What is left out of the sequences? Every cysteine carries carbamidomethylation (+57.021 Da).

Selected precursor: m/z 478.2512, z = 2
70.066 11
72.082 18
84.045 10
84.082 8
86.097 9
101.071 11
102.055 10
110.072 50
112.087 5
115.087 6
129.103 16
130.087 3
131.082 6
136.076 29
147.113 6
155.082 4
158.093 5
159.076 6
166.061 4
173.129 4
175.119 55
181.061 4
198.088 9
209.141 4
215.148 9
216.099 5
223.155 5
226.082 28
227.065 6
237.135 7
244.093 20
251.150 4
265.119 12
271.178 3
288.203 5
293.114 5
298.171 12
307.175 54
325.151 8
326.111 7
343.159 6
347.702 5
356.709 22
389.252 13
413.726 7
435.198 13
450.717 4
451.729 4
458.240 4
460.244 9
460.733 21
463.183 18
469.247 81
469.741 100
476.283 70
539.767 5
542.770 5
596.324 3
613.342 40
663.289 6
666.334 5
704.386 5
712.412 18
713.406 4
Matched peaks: y1 +R (175.119), y2 +I (288.203), y3 +T (389.252), y4 +S (476.283), y5 +H (613.342), y5 2+ (307.175), y6 +V (712.412), y6 2+ (356.709), b2 +QD (244.093), b3 +V (343.159), y1-NH3 (158.093), y2-NH3 (271.178), y5-H2O 2+ (298.171), y6-H2O 2+ (347.702), b2-H2O (226.082), b2-NH3 (227.065), b3-H2O (325.151), a1 (101.071), a2 (216.099), parent-H2O 2+ (469.247), parent-NH3 2+ (469.741), internal VH-CO (209.141), internal VH (237.135), V immonium (72.082), Q-NH3 immonium (84.045), L/I immonium (86.097), H immonium (110.072), R-NH3 immonium (112.087)
Likeliest peptide: QDVHSTIR
ID confidence: 99%
Close rivals: none close
Modified residues: none
Formula: C39H66N14O14
Theoretical neutral mass: 954.4883 Da
Matched intensity: 71%
Cleavages seen: 6 of 7
Source protein: FeS assembly protein SufD (Esi_0038_0073, D8LLY7)
Position in protein: 417-424
Precursor neutral mass: 954.488 Da
Order taken from the database: Q1-D2

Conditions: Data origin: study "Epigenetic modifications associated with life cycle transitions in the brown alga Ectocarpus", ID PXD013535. Biological source: Ectocarpus siliculosus. Experimental condition: strain: Ec32; material: histones from isolated nuclei; extract: acid-extracted histones, SDS-PAGE gel band, protease digest. Digested with trypsin. Acquisition: HCD on Q Exactive HF-X.